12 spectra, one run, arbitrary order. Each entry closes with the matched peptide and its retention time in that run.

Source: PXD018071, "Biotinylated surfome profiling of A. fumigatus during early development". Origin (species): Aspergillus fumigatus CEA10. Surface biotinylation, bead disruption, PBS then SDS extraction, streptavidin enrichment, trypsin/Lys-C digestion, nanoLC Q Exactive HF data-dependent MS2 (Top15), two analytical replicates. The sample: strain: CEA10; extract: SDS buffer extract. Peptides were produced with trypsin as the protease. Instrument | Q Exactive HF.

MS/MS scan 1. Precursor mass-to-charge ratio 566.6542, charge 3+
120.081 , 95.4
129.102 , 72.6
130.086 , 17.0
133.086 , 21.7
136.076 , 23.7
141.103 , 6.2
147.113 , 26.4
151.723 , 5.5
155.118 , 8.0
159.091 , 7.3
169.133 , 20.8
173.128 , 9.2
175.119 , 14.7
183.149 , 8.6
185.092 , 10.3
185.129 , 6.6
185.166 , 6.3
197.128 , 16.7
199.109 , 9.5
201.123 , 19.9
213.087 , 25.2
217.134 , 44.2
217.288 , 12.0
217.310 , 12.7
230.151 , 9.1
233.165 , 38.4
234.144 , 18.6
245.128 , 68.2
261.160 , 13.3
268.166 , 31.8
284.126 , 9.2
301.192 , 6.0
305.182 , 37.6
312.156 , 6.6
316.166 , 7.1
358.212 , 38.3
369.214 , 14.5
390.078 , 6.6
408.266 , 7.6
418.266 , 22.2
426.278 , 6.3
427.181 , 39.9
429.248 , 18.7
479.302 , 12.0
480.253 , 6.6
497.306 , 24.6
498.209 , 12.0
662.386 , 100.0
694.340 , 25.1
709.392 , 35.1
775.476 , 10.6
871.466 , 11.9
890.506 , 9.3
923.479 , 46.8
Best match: KTPVAPDVDIPFIASK (99%)
Peak identities:
mz,ion
120.081,immonium F
129.102,y1-H2O
130.086,y1-NH3
147.113,y1
169.133,PV-CO internal
185.092,PD-CO internal
185.129,IA internal
197.128,PV internal
199.109,TP internal
201.123,y4-NH3^2
213.087,PD internal
217.134,PF-CO internal
230.151,b2
233.165,FI-CO internal
234.144,y2
245.128,PF internal
261.160,FI internal
268.166,PVA internal
284.126,APD internal
305.182,y3
312.156,PDV internal
358.212,IPF internal
369.214,TPVA internal
408.266,b4-H2O
418.266,y4
426.278,b4
427.181,PDVD internal
429.248,PFIA internal
479.302,b5-H2O
497.306,b5
662.386,y6
709.392,b7
775.476,y7
890.506,y8
923.479,b9
Retention time: 89.9 min

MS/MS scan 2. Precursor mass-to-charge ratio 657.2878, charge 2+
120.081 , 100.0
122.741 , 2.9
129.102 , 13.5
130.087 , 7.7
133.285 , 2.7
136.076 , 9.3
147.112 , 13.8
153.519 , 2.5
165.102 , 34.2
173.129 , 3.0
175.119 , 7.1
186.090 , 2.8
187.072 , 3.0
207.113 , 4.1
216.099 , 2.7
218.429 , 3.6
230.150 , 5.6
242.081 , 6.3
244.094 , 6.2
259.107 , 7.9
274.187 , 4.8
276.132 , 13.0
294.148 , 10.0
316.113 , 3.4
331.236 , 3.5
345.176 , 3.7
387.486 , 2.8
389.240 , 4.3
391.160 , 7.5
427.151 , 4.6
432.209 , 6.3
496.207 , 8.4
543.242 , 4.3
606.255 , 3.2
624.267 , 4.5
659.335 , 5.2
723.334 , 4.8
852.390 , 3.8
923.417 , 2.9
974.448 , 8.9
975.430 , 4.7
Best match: FQDAEVQSDM(+15.99)K (99%)
Peak identities:
mz,ion
120.081,immonium F
129.102,y1-H2O
130.087,y1-NH3
147.112,y1
187.072,DA internal
216.099,QS internal
230.150,y2-CH4SO
244.094,QD internal
259.107,b2-NH3
276.132,b2
294.148,y2
316.113,DAE internal
345.176,y3-CH4SO
391.160,b3
432.209,y4-CH4SO
496.207,y4
606.255,y5-H2O
624.267,y5
659.335,y6-CH4SO
723.334,y6
852.390,y7
923.417,y8
974.448,y9-CH4SO
Retention time: 67.2 min

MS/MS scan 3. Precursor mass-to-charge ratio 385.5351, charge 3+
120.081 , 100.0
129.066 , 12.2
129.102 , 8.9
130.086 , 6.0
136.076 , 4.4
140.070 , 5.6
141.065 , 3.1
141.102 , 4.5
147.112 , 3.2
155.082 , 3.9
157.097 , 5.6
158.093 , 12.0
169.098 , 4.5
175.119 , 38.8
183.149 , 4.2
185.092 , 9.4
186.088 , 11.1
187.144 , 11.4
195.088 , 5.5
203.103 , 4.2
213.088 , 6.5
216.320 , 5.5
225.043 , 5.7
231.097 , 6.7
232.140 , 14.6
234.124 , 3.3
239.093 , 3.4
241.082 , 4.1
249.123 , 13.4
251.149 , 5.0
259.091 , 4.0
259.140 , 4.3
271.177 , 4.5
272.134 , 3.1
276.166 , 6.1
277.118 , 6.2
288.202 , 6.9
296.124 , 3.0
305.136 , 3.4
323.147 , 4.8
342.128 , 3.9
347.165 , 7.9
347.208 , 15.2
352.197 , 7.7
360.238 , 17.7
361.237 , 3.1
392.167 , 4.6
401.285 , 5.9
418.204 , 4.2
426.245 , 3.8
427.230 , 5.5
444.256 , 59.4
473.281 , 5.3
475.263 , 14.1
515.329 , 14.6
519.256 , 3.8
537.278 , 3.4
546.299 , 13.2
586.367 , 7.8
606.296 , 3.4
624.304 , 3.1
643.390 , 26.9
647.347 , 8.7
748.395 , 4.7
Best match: TIHGQSSPATR (99%)
Peak identities:
mz,ion
158.093,y1-NH3
175.119,y1
187.144,a2
259.140,y2-NH3
276.166,y2
323.147,HGQ internal
347.165,b7-H2O^2
347.208,y3
352.197,b3
426.245,y4-H2O
427.230,y4-NH3
444.256,y4
537.278,b5
606.296,b6-H2O
624.304,b6
Retention time: 70.7 min

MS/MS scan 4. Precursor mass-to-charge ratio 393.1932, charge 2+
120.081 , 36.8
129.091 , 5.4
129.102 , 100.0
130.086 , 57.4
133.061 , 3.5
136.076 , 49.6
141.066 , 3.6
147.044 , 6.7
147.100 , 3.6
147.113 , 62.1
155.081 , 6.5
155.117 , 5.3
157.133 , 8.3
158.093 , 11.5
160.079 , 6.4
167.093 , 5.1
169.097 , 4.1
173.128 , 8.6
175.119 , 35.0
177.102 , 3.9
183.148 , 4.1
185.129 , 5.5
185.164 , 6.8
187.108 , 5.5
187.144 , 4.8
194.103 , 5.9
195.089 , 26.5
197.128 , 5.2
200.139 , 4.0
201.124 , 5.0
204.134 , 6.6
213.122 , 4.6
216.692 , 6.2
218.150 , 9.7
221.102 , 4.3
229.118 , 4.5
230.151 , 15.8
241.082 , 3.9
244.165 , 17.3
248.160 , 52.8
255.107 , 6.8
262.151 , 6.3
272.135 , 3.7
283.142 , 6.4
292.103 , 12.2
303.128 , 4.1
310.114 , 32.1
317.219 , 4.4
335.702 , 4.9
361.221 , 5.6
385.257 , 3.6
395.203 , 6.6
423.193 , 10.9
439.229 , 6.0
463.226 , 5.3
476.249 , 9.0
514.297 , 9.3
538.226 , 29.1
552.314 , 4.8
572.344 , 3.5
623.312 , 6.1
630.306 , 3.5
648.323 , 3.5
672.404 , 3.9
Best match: HGDIDTK (99%)
Peak identities:
mz,ion
129.102,y1-H2O
130.086,y1-NH3
147.113,y1
167.093,a2
195.089,b2
230.151,y2-H2O
248.160,y2
292.103,b3-H2O
310.114,b3
395.203,a4
423.193,b4
538.226,b5
630.306,y6-H2O
648.323,y6
Retention time: 73.1 min

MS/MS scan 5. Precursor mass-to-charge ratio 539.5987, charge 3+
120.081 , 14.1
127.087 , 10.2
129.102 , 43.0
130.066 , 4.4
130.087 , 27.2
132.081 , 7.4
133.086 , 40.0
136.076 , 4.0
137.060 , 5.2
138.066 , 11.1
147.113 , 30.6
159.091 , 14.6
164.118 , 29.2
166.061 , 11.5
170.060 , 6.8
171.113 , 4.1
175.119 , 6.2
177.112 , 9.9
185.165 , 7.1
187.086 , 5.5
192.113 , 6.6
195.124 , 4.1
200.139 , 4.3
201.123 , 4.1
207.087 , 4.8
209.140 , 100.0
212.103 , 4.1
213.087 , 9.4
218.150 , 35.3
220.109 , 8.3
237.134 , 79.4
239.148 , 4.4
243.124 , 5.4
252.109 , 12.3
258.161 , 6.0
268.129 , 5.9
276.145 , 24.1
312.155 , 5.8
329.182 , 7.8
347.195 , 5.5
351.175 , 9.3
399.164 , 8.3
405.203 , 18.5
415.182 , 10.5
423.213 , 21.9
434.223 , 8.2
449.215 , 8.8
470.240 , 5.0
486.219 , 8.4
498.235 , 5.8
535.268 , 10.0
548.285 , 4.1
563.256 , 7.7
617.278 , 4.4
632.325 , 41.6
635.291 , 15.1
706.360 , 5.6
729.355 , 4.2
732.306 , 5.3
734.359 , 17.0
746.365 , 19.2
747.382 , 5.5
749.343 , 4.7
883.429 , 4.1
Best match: HVWPDVHNPTSEAK (99%)
Peak identities:
mz,ion
129.102,y1-H2O
130.087,y1-NH3
147.113,y1
159.091,immonium W
200.139,y2-H2O
201.123,y2-NH3
209.140,a2
212.103,NP internal
213.087,PD internal
218.150,y2
237.134,b2
252.109,HN internal
312.155,PDV internal
329.182,y3-H2O
347.195,y3
351.175,VHN internal
399.164,WPD internal
405.203,b3-H2O
415.182,PTSE internal
423.213,b3
434.223,y4
449.215,PDVH internal
486.219,PTSEA internal
498.235,VWPD internal
535.268,y5
563.256,PDVHN internal
617.278,b5-H2O
632.325,y6
635.291,b5
734.359,b6
746.365,y7
883.429,y8
Retention time: 80.9 min

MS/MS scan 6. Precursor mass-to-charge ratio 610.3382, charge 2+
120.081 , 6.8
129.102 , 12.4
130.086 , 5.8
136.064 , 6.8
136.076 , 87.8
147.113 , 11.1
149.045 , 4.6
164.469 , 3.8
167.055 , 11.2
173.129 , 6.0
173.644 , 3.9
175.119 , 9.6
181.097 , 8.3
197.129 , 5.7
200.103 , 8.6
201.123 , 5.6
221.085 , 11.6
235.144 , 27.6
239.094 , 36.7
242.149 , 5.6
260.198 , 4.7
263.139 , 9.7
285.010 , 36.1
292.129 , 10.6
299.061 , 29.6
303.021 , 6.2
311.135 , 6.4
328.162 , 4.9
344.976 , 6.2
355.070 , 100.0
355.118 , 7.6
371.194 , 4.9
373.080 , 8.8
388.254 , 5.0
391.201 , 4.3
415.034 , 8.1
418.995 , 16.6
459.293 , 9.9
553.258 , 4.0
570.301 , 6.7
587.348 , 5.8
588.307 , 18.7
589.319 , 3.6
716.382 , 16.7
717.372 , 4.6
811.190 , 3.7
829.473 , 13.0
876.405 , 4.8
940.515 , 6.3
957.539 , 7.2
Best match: VYQLEQAQIK (99%)
Peak identities:
mz,ion
129.102,y1-H2O
130.086,y1-NH3
136.076,immonium Y
147.113,y1
235.144,a2
260.198,y2
263.139,b2
328.162,QAQ internal
371.194,QLE internal
388.254,y3
391.201,b3
459.293,y4
587.348,y5
716.382,y6
829.473,y7
940.515,y8-NH3
957.539,y8
Retention time: 52.9 min

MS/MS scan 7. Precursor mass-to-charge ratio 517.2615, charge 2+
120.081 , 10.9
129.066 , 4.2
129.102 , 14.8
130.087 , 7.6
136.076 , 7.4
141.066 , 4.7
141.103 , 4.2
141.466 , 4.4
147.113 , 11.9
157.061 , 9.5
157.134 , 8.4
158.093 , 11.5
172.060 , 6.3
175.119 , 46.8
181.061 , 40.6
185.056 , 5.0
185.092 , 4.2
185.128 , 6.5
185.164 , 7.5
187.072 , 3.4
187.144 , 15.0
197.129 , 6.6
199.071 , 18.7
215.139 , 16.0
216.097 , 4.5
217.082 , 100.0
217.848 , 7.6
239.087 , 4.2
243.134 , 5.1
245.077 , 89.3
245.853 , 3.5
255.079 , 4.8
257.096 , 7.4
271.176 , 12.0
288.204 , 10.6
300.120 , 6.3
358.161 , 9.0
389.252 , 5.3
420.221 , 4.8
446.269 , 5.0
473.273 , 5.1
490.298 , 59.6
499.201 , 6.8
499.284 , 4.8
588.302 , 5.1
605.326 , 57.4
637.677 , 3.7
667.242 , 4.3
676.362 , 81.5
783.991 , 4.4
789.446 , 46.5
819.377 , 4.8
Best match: DELADTTLR (99%)
Peak identities:
mz,ion
157.134,LA-CO internal
158.093,y1-NH3
175.119,y1
185.128,LA internal
187.072,AD internal
187.144,TL-CO internal
197.129,TL-H2O internal
215.139,TL internal
217.082,a2
243.134,EL internal
245.077,b2
271.176,y2-NH3
288.204,y2
358.161,b3
389.252,y3
473.273,y4-NH3
490.298,y4
588.302,y5-NH3
605.326,y5
676.362,y6
789.446,y7
Retention time: 70.7 min

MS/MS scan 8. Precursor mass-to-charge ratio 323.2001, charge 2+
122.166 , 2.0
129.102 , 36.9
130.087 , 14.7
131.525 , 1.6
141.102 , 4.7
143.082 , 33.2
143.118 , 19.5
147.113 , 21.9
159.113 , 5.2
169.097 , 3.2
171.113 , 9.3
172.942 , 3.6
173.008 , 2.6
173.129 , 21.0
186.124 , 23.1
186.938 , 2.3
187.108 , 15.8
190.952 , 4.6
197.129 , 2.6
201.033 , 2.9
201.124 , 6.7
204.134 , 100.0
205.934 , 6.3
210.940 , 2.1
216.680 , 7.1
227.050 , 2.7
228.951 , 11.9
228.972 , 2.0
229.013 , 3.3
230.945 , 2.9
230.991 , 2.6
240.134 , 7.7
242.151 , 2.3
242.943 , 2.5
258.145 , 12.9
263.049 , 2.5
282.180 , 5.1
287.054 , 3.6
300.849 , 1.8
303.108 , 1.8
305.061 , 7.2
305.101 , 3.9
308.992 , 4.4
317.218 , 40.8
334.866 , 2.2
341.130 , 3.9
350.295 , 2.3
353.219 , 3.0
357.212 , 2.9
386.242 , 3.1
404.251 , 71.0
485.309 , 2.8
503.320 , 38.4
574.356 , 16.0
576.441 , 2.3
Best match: AAVSLGK (99%)
Peak identities:
mz,ion
129.102,y1-H2O
130.087,y1-NH3
143.082,b2
143.118,AV-CO internal
147.113,y1
171.113,AV internal
173.129,SL-CO internal
186.124,y2-H2O
187.108,y2-NH3
201.124,SL internal
204.134,y2
240.134,AVS-H2O internal
242.151,b3
258.145,AVS internal
317.218,y3
357.212,VSLG internal
386.242,y4-H2O
404.251,y4
485.309,y5-H2O
503.320,y5
574.356,y6
Retention time: 21.4 min

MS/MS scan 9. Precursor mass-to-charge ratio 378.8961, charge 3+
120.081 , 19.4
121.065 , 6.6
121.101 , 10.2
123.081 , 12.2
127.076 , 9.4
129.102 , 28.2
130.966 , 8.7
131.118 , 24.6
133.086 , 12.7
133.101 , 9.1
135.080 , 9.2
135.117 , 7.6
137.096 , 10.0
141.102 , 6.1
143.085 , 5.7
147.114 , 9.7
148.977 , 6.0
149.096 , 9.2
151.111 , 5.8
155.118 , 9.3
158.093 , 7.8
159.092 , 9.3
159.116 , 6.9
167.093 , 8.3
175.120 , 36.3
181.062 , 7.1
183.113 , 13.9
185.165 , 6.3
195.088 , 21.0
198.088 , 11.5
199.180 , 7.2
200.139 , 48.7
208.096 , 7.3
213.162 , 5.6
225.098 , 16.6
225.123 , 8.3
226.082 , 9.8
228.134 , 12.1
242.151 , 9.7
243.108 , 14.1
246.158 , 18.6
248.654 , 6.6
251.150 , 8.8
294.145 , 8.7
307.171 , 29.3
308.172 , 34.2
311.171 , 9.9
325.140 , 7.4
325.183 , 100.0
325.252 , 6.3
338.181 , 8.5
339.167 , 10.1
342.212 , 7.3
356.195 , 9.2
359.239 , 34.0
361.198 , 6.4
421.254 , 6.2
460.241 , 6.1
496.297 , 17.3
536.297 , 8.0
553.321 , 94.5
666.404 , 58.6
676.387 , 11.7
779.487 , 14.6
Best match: IQNLLGHLAR (99%)
Peak identities:
mz,ion
158.093,y1-NH3
175.120,y1
225.123,b2-NH3
242.151,b2
246.158,y2
248.654,y4^2
308.172,LGH internal
338.181,b3-H2O
339.167,b3-NH3
342.212,y3-NH3
356.195,b3
359.239,y3
421.254,LLGH internal
496.297,y4
536.297,y5-NH3
553.321,y5
666.404,y6
779.487,y7
Retention time: 94.3 min

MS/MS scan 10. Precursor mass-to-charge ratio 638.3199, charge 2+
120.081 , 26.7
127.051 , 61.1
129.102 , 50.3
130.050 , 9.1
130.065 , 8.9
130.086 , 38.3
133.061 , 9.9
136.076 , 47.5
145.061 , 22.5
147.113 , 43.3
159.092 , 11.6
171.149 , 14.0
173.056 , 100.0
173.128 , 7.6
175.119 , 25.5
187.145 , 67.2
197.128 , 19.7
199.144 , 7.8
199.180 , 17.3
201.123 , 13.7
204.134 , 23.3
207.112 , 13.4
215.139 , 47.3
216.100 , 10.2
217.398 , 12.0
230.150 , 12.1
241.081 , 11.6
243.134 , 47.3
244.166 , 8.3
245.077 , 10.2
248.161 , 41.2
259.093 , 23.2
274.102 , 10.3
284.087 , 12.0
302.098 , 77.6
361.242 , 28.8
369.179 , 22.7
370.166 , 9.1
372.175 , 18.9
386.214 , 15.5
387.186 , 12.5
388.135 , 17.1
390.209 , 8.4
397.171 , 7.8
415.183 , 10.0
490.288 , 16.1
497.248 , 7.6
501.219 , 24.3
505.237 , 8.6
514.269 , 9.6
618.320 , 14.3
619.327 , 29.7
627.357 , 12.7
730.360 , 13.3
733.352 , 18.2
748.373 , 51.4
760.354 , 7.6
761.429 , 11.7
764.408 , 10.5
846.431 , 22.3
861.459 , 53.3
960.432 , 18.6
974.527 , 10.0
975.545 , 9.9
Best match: GDELLEEELTK (99%)
Peak identities:
mz,ion
129.102,y1-H2O
130.086,y1-NH3
145.061,a2
147.113,y1
173.056,b2
230.150,y2-H2O
248.161,y2
274.102,a3
284.087,b3-H2O
302.098,b3
361.242,y3
372.175,LEE internal
387.186,a4
388.135,EEE internal
397.171,b4-H2O
415.183,b4
490.288,y4
501.219,LEEE internal
619.327,y5
730.360,y6-H2O
748.373,y6
861.459,y7
Retention time: 78.3 min

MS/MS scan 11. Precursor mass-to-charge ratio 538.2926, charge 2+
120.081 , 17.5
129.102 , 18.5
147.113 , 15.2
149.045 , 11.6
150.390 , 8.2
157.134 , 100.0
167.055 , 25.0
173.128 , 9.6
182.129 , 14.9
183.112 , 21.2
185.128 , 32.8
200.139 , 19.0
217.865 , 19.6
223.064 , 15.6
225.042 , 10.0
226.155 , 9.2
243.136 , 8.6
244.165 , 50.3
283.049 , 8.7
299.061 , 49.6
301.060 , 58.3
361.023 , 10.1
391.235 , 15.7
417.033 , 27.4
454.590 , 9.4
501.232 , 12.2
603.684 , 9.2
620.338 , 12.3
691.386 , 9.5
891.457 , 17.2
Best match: AIEAASAAFPK (99%)
Peak identities:
mz,ion
120.081,immonium F
129.102,y1-H2O
147.113,y1
157.134,a2
185.128,b2
226.155,y2-H2O
243.136,IE internal
244.165,y2
391.235,y3
620.338,y6
691.386,y7
891.457,y9
Retention time: 54.1 min

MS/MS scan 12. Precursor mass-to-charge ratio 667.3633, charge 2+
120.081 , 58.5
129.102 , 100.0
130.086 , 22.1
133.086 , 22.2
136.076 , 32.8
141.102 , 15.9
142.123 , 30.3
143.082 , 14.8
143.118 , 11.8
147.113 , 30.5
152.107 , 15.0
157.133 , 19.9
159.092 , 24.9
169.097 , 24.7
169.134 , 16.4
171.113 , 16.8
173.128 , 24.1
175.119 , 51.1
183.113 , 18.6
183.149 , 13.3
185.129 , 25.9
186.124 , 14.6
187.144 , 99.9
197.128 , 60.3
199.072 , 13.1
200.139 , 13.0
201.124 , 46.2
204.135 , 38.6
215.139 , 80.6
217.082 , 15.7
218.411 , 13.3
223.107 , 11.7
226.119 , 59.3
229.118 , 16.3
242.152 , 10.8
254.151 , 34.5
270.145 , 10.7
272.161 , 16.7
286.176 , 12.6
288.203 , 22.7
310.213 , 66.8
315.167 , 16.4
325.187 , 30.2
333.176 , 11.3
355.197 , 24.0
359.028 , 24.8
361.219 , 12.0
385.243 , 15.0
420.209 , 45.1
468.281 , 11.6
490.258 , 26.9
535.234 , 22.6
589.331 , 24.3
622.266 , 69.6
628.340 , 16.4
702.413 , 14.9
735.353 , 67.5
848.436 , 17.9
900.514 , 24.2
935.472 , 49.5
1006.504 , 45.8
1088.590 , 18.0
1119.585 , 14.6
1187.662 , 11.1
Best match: LTIASIISDSEGK (99%)
Peak identities:
mz,ion
129.102,y1-H2O
130.086,y1-NH3
147.113,y1
157.133,IA-CO internal
173.128,SI-CO internal
183.113,SI-H2O internal
185.129,IA internal
186.124,y2-H2O
187.144,a2
197.128,b2-H2O
199.072,SE-H2O internal
201.124,SI internal
204.135,y2
215.139,b2
217.082,SE internal
254.151,IAS-H2O internal
272.161,IAS internal
286.176,TIA internal
310.213,b3-H2O
315.167,y3-H2O
333.176,y3
385.243,IASI internal
420.209,y4
468.281,b5-H2O
535.234,y5
622.266,y6
735.353,y7
848.436,y8
935.472,y9
1006.504,y10
1119.585,y11
Retention time: 92.7 min